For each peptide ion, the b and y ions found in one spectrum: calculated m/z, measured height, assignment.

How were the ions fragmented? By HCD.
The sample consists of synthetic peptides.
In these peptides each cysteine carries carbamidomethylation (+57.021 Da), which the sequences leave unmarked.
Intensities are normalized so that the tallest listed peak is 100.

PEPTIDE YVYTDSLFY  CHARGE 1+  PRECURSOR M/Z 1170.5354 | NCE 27
    182.081	2 y1
    263.139	100 b2
    329.150	48 y2
    426.202	50 b3
    442.234	5 y3
    527.250	33 b4
    529.266	4 y4
    642.277	48 b5
    644.293	3 y5
    729.309	65 b6
    745.340	6 y6
    842.393	38 b7
    908.404	7 y7
    989.461	19 b8

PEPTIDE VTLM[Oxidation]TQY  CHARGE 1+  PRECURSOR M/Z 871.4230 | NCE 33
    201.123	60 b2
    310.140	57 y2
    314.207	70 b3
    411.187	53 y3
    461.243	100 b4
    558.223	27 y4
    562.291	30 b5
    671.307	13 y5
    690.349	23 b6

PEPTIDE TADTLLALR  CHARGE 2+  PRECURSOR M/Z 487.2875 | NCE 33
    173.092	32 b2
    175.119	67 y1
    288.119	15 b3
    288.203	18 y2
    359.240	20 y3
    472.324	36 y4
    585.408	20 y5
    686.456	39 y6
    801.483	100 y7
    872.520	12 y8

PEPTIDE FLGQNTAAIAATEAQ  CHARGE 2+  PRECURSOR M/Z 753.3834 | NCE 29
    147.076	100 y1
    218.114	83 y2
    261.160	11 b2
    318.181	3 b3
    347.156	9 y3
    446.240	7 b4
    448.204	16 y4
    519.241	10 y5
    560.283	4 b5
    590.278	19 y6
    661.330	4 b6
    703.362	4 y7
    732.367	8 b7
    774.399	2 y8
    803.405	25 b8
    845.436	2 y9
    916.489	27 b9
    987.526	16 b10
    1058.563	8 b11
    1159.611	3 b12
    1359.690	3 b14

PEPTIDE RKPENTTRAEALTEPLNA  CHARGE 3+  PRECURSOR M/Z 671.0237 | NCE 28
    204.098	14 y2
    414.235	12 y4
    592.313	2 b10++
    627.831	3 b11++
    684.373	12 b12++
    726.389	4 b6
    734.897	10 b13++
    799.418	100 b14++
    847.945	2 b15++
    904.487	30 b16++

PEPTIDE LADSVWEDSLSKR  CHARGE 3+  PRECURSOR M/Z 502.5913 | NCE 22
    185.128	18 b2
    300.155	3 b3
    387.187	1 b4
    486.256	1 b5
    510.759	15 y8++
    560.293	5 y9++
    603.809	12 y10++
    661.323	100 y11++
    696.841	51 y12++
    705.389	2 y6
    834.432	2 y7
    1020.511	2 y8

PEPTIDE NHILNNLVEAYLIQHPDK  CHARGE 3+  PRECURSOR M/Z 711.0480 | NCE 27
    147.113	20 y1
    252.109	55 b2
    353.685	35 b6++
    359.193	45 y3
    365.193	35 b3
    410.227	45 b7++
    459.761	40 b8++
    496.251	25 y4
    507.274	20 y8++
    524.283	45 b9++
    542.793	15 y9++
    559.801	35 b10++
    592.320	15 b5
    607.314	25 y10++
    624.310	30 y5
    641.333	30 b11++
    656.848	10 y11++
    697.875	10 b12++
    706.363	95 b6
    737.394	100 y6
    770.412	10 y13++
    819.447	85 b7
    827.433	15 y14++
    850.478	75 y7
    883.975	30 y15++
    886.976	10 b15++
    918.516	35 b8
    940.517	40 y16++
    1013.541	55 y8
    1047.558	25 b9
    1084.579	45 y9
    1118.595	30 b10
    1213.621	80 y10
    1281.659	15 b11
    1312.690	15 y11